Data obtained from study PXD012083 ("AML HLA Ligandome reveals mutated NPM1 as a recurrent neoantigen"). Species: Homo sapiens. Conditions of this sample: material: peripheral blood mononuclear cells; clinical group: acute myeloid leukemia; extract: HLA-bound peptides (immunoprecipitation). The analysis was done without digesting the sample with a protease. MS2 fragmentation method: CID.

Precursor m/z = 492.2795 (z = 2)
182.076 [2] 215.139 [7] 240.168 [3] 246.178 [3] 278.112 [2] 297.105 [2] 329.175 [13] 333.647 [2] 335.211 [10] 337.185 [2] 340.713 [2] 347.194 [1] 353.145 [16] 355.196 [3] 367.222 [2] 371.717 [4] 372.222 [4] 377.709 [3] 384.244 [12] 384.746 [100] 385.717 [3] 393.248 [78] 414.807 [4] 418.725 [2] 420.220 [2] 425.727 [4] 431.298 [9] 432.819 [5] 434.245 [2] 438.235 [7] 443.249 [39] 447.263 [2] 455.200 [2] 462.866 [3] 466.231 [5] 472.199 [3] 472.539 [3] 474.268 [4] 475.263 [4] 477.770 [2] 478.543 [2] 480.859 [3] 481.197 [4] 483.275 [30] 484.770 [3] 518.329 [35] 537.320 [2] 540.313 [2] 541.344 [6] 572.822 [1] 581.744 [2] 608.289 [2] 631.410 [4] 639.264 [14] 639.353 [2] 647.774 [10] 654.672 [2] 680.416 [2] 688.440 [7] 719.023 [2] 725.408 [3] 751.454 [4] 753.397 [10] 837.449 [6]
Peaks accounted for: y2 246.178, y4 431.298, y5 518.329, y6 631.410, y7 688.440, y8++ 393.248, b4 353.145, b5 466.231, b9 837.449, y8-H2O++ 384.244, b3-H2O 278.112, a5 438.235, parent-H2O++ 483.275, int(SPGL) 355.196, int(SGKV) 372.222, int(PGLSGK) 540.313
Candidates:
* [-17.0265]-QSPGLSGKVK | secure
Modified residues: cyclisation to pyroglutamate on the N-terminus
Mass error: -0.3 ppm
Share of listed intensity explained: 42%
Cleavages seen: 7 of 9
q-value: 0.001
Protein's organism: Homo sapiens
Neutral mass: 982.544 Da
Order taken from the database: Q1-S2, G7-K8